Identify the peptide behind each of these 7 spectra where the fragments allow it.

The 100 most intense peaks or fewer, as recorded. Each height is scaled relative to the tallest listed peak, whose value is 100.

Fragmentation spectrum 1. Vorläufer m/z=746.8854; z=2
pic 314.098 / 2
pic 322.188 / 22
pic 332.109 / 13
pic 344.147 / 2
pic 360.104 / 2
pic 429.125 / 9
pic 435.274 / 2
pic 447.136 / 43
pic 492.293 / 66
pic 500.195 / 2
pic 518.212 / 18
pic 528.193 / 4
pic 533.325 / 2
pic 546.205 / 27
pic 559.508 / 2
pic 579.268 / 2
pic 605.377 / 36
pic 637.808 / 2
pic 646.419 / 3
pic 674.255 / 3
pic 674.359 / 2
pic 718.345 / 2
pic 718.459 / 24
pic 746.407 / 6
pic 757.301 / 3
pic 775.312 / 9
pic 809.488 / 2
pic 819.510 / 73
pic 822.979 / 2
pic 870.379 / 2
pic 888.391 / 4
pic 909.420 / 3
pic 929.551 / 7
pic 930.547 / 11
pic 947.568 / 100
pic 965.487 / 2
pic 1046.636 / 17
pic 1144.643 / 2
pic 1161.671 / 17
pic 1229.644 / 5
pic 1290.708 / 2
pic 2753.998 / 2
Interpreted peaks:
m/z 322.188: y2
m/z 435.274: y3
m/z 492.293: y4
m/z 605.377: y5
m/z 718.459: y6
m/z 819.510: y7
m/z 947.568: y8
m/z 1046.636: y9
m/z 1161.671: y10
m/z 1290.708: y11
m/z 332.109: b3
m/z 447.136: b4
m/z 546.205: b5
m/z 775.312: b7
m/z 888.391: b8
m/z 929.551: y8-H2O
m/z 930.547: y8-NH3
m/z 1144.643: y10-NH3
m/z 314.098: b3-H2O
m/z 429.125: b4-H2O
m/z 528.193: b5-H2O
m/z 757.301: b7-H2O
m/z 870.379: b8-H2O
m/z 518.212: a5
m/z 344.147: internal-EDV
m/z 360.104: internal-DED
Match: SDEDVQTLIGLFR 0.99
Intensity explained: 93% | Precursor neutral mass: 1491.756 Da

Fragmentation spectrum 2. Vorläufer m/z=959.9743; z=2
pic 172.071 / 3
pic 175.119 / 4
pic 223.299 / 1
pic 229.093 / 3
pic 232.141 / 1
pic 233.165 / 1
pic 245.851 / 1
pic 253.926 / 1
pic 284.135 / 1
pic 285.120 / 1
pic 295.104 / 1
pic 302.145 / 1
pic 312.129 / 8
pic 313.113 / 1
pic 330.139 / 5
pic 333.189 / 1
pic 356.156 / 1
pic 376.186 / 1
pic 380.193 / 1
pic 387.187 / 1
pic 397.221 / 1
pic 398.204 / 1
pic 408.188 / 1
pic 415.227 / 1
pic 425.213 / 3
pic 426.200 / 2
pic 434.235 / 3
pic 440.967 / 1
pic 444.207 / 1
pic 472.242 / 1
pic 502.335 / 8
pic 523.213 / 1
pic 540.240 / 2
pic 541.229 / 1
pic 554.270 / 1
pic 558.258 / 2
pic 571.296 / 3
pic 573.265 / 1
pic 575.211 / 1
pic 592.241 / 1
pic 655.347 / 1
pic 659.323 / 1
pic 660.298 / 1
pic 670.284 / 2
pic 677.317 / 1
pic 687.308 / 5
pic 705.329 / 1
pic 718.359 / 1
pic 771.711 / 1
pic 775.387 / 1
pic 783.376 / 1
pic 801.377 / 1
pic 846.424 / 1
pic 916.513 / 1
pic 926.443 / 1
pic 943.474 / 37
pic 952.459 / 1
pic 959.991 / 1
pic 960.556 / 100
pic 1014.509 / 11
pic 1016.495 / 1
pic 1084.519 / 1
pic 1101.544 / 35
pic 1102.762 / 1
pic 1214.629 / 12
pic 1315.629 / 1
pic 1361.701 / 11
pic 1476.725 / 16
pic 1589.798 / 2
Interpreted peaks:
m/z 175.119: y1
m/z 232.141: y2
m/z 333.189: y3
m/z 434.235: y4
m/z 571.296: y5
m/z 718.359: y6
m/z 775.387: y7
m/z 846.424: y8
m/z 943.474: y9
m/z 472.242: y9^2
m/z 1014.509: y10
m/z 1101.544: y11
m/z 1214.629: y12
m/z 1361.701: y13
m/z 1476.725: y14
m/z 1589.798: y15
m/z 172.071: b2
m/z 229.093: b3
m/z 330.139: b4
m/z 558.258: b6
m/z 705.329: b7
m/z 554.270: y5-NH3
m/z 926.443: y9-NH3
m/z 1084.519: y11-NH3
m/z 312.129: b4-H2O
m/z 313.113: b4-NH3
m/z 425.213: b5-H2O
m/z 426.200: b5-NH3
m/z 540.240: b6-H2O
m/z 541.229: b6-NH3
m/z 687.308: b7-H2O
m/z 801.377: b8-NH3
m/z 302.145: a4
m/z 376.186: internal-IDF
m/z 387.187: internal-GTID
Match: NGGTIDFISAPAGFHTTGR 0.99
Intensity explained: 58% | Precursor neutral mass: 1917.934 Da

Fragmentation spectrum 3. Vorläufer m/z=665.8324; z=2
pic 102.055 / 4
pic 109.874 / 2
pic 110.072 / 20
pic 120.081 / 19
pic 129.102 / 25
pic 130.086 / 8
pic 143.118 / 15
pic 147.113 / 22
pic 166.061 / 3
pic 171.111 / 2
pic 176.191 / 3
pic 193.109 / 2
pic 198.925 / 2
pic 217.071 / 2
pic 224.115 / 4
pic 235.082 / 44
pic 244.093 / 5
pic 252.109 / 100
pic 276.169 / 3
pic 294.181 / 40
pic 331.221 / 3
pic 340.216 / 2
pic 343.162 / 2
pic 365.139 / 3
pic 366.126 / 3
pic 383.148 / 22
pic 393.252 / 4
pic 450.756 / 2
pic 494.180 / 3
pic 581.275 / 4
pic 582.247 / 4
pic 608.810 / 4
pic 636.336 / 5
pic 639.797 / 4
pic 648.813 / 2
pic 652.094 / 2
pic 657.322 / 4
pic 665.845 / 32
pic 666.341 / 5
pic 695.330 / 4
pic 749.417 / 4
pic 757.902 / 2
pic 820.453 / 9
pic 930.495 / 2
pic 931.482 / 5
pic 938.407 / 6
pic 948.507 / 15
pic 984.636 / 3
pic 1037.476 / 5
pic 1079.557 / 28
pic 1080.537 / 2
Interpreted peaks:
m/z 147.113: y1
m/z 294.181: y2
m/z 393.252: y3
m/z 636.336: y5
m/z 749.417: y6
m/z 820.453: y7
m/z 948.507: y8
m/z 1079.557: y9
m/z 608.810: y10^2
m/z 252.109: b2
m/z 383.148: b3
m/z 582.247: b5
m/z 695.330: b6
m/z 938.407: b8
m/z 1037.476: b9
m/z 129.102: y1-H2O
m/z 130.086: y1-NH3
m/z 276.169: y2-H2O
m/z 930.495: y8-H2O
m/z 931.482: y8-NH3
m/z 235.082: b2-NH3
m/z 365.139: b3-H2O
m/z 366.126: b3-NH3
m/z 494.180: b4-NH3
m/z 224.115: a2
m/z 657.322: p-NH3^2
m/z 244.093: internal-NE
m/z 343.162: internal-NEV
m/z 102.055: Imm-E
m/z 110.072: Imm-H
m/z 120.081: Imm-F
Match: NHMQAINEVFK 0.99
Intensity explained: 82% | Precursor neutral mass: 1329.650 Da

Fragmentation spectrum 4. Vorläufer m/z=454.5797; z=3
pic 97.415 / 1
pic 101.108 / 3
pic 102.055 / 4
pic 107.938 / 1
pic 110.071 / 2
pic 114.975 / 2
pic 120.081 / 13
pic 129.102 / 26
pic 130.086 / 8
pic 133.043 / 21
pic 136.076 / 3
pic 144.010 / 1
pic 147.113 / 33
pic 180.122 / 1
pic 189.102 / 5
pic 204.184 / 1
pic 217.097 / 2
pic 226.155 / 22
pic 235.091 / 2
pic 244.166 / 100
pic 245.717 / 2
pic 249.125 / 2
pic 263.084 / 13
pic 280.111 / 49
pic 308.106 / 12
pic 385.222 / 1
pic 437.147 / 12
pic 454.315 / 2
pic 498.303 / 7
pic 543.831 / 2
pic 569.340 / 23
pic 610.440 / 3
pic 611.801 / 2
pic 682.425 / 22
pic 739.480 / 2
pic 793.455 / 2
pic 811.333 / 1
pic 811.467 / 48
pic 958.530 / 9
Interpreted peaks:
m/z 147.113: y1
m/z 244.166: y2
m/z 308.106: b2
m/z 437.147: b3
m/z 129.102: y1-H2O
m/z 130.086: y1-NH3
m/z 226.155: y2-H2O
m/z 133.043: a1
m/z 280.111: a2
m/z 385.222: internal-RID
m/z 454.315: internal-LALR
m/z 498.303: internal-LRID
m/z 101.108: Imm-K
m/z 102.055: Imm-E
m/z 120.081: Imm-F
Match: C(+57.02)FELALRIDPK 0.90
Intensity explained: 67% | Precursor neutral mass: 1360.717 Da

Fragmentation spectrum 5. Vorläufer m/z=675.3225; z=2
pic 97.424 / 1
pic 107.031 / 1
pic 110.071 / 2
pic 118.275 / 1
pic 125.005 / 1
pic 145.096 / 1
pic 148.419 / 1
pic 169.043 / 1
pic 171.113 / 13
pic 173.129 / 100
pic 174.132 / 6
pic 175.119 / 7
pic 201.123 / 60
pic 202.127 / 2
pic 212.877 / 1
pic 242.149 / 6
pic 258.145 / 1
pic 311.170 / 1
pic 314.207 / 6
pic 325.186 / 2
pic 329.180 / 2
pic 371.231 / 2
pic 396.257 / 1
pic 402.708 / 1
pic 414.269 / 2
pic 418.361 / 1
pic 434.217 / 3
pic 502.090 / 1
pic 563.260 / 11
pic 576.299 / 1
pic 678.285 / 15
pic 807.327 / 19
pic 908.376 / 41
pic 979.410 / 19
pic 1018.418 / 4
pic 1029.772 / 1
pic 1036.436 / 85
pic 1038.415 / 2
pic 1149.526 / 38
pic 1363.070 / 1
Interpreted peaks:
m/z 175.119: y1
m/z 434.217: y3
m/z 563.260: y4
m/z 678.285: y5
m/z 807.327: y6
m/z 908.376: y7
m/z 979.410: y8
m/z 1036.436: y9
m/z 1149.526: y10
m/z 201.123: b2
m/z 314.207: b3
m/z 371.231: b4
m/z 1018.418: y9-H2O
m/z 173.129: a2
m/z 171.113: internal-LG
m/z 242.149: internal-LGA
m/z 174.132: a2 13C
m/z 202.127: b2 13C
Match: SILGATEDEC(+57.02)VR 0.99
Intensity explained: 93% | Precursor neutral mass: 1348.630 Da

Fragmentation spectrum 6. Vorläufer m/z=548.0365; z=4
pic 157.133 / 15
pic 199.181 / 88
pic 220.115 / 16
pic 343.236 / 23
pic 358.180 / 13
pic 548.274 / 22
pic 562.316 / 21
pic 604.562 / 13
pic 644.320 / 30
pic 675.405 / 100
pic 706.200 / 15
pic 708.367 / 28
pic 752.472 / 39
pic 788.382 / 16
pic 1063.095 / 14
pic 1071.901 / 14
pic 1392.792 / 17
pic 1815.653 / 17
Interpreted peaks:
m/z 562.316: y5
m/z 675.405: y6
m/z 788.382: b7
m/z 157.133: a2
Match: LAERGC(+57.02)TLEEANAVLEGTKK 0.60
Precursor neutral mass: 2188.117 Da

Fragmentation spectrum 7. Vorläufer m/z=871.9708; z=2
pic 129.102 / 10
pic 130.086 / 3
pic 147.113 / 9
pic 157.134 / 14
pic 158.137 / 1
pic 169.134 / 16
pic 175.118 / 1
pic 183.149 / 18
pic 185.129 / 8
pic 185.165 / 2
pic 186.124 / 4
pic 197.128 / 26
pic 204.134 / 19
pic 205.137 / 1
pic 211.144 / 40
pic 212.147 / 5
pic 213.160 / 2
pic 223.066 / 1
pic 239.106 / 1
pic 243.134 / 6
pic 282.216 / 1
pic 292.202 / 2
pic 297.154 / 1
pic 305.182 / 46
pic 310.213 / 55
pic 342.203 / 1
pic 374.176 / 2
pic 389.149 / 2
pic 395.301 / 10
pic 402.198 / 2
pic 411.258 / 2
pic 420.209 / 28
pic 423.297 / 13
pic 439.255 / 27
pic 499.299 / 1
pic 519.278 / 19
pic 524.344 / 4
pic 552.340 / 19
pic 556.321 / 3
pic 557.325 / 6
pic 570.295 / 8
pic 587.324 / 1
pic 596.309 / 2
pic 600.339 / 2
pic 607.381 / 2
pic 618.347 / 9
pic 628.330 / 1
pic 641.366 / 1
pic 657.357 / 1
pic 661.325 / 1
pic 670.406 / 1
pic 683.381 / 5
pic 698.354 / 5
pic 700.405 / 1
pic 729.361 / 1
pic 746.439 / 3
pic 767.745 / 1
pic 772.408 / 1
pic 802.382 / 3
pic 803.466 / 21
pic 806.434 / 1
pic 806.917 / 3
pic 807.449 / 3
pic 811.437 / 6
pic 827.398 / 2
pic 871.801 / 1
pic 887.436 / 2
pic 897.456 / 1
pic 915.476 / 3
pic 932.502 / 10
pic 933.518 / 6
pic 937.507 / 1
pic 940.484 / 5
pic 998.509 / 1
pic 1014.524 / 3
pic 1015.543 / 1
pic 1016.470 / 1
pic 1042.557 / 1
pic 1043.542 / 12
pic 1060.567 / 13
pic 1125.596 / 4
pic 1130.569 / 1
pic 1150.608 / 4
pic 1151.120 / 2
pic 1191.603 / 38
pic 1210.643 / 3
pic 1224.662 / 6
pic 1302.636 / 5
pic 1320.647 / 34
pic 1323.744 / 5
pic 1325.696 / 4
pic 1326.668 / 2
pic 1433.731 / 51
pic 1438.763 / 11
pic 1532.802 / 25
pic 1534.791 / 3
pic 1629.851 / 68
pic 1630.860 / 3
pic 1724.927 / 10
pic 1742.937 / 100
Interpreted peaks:
m/z 147.113: y1
m/z 204.134: y2
m/z 305.182: y3
m/z 420.209: y4
m/z 519.278: y5
m/z 618.347: y6
m/z 746.439: y7
m/z 803.466: y8
m/z 932.502: y9
m/z 1060.567: y10
m/z 1191.603: y11
m/z 596.309: y11^2
m/z 1320.647: y12
m/z 1433.731: y13
m/z 1532.802: y14
m/z 1629.851: y15
m/z 211.144: b2
m/z 310.213: b3
m/z 423.297: b4
m/z 552.340: b5
m/z 683.381: b6
m/z 811.437: b7
m/z 940.484: b8
m/z 1125.596: b10
m/z 1224.662: b11
m/z 1323.744: b12
m/z 1438.763: b13
m/z 129.102: y1-H2O
m/z 130.086: y1-NH3
m/z 186.124: y2-H2O
m/z 402.198: y4-H2O
m/z 600.339: y6-H2O
m/z 915.476: y9-NH3
m/z 1042.557: y10-H2O
m/z 1043.542: y10-NH3
m/z 1302.636: y12-H2O
m/z 806.917: y15-NH3^2
m/z 292.202: b3-H2O
m/z 183.149: a2
m/z 282.216: a3
m/z 395.301: a4
m/z 524.344: a5
m/z 1742.937: p
m/z 169.134: internal-PV-CO
m/z 185.165: internal-VL-CO
m/z 197.128: internal-PV
m/z 213.160: internal-VL
m/z 243.134: internal-LE
m/z 342.203: internal-VLE
m/z 374.176: internal-LEM
m/z 389.149: internal-EMQ
m/z 439.255: internal-PVLE
m/z 570.295: internal-PVLEM
m/z 698.354: internal-PVLEMQ
m/z 205.137: y2 13C
m/z 212.147: b2 13C
m/z 1630.860: y15 13C
Match: IPVLEMQEGKVVDTGK 0.99
Intensity explained: 89% | Precursor neutral mass: 1741.927 Da

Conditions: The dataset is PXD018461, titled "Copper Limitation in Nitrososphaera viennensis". Species sampled: Nitrososphaera viennensis EN76. The study examines how the soil ammonia-oxidizing archaeon Nitrososphaera viennensis responds to copper limitation induced by the chelator TETA. Transcriptomics compared copper-limited and copper-replete cultures. Proteomics covered only two copper-limited cultures harvested on day 13, with no control proteomes. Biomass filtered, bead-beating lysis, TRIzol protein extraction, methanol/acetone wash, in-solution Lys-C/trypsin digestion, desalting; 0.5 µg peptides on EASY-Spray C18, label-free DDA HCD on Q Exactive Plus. Protein digestion was performed with trypsin. MS instrument: Q Exactive Plus. Multiply charged fragments may be listed at their singly charged m/z, since the data were charge-deconvoluted.